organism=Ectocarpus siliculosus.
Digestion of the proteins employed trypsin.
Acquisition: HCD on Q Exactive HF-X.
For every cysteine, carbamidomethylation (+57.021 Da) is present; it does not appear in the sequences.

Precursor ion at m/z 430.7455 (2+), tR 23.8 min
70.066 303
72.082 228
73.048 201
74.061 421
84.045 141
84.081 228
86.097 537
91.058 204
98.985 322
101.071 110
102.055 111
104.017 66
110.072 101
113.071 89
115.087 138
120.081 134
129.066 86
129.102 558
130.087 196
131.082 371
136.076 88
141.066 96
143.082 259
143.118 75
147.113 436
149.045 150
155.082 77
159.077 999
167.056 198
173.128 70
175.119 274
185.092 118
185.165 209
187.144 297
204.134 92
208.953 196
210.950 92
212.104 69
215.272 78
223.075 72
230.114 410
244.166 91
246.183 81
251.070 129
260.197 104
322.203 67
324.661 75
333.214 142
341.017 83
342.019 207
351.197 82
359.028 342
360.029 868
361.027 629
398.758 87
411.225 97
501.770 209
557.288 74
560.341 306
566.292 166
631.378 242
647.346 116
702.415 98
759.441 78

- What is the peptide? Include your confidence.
  TGAAGAVSVK [0.99]

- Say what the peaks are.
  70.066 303 n/a
72.082 228 Imm-V
73.048 201 n/a
74.061 421 a1
84.045 141 n/a
84.081 228 Imm-K-17
86.097 537 n/a
91.058 204 n/a
98.985 322 n/a
101.071 110 n/a
102.055 111 n/a
104.017 66 n/a
110.072 101 n/a
113.071 89 n/a
115.087 138 n/a
120.081 134 n/a
129.066 86 n/a
129.102 558 y1-18
130.087 196 y1-17
131.082 371 a2
136.076 88 n/a
141.066 96 b2-18
143.082 259 n/a
143.118 75 n/a
147.113 436 y1
149.045 150 n/a
155.082 77 n/a
159.077 999 b2
167.056 198 n/a
173.128 70 n/a
175.119 274 n/a
185.092 118 n/a
185.165 209 n/a
187.144 297 n/a
204.134 92 n/a
208.953 196 n/a
210.950 92 n/a
212.104 69 b3-18
215.272 78 n/a
223.075 72 n/a
230.114 410 b3
244.166 91 n/a
246.183 81 y2
251.070 129 n/a
260.197 104 n/a
322.203 67 n/a
324.661 75 n/a
333.214 142 y3
341.017 83 n/a
342.019 207 n/a
351.197 82 n/a
359.028 342 n/a
360.029 868 n/a
361.027 629 n/a
398.758 87 n/a
411.225 97 n/a
501.770 209 n/a
557.288 74 n/a
560.341 306 y6
566.292 166 n/a
631.378 242 y7
647.346 116 n/a
702.415 98 y8
759.441 78 y9

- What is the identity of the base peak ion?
  You are looking at b2 at m/z 159.077, which corresponds to the first 2 residues (TG), charge 1+.

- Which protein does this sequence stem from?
  Ornithine cyclodeaminase (OCD, D8LRH6), residues 170 to 179.

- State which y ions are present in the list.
  y1, y2, y3, y6, y7, y8 and y9.